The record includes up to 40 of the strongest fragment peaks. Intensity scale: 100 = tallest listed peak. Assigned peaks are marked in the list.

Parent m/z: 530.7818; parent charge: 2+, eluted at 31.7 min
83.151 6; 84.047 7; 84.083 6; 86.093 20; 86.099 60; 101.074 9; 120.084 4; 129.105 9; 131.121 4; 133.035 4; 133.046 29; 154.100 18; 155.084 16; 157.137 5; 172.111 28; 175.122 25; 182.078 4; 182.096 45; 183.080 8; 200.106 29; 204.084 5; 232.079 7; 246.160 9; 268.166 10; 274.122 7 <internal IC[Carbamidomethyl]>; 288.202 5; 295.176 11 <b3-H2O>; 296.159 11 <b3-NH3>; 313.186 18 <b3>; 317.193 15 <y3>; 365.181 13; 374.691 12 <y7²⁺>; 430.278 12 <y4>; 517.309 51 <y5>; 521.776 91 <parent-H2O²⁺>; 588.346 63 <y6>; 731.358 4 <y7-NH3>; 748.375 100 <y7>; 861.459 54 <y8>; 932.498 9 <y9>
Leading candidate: QAIC[Carbamidomethyl]ASLAAR
Probability: 0.99
Modifications: carbamidomethylation on C4; Chemical formula: C43H77N15O14S; Cleavages seen: 7 of 9

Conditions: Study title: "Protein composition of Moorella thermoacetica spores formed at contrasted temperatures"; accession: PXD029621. Sample from Moorella thermoacetica ATCC 39073. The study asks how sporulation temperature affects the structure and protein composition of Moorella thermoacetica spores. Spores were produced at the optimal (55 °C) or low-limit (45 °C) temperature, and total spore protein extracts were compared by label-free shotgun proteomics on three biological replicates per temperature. Sample details: strain: ATCC 39073; material: spores; treatment: sporulation at 55 °C; medium: meat liver agar; extract: total spore protein extract. Digestion of the proteins employed trypsin. Instrument used: Exactive Plus. Fragmentation used: HCD.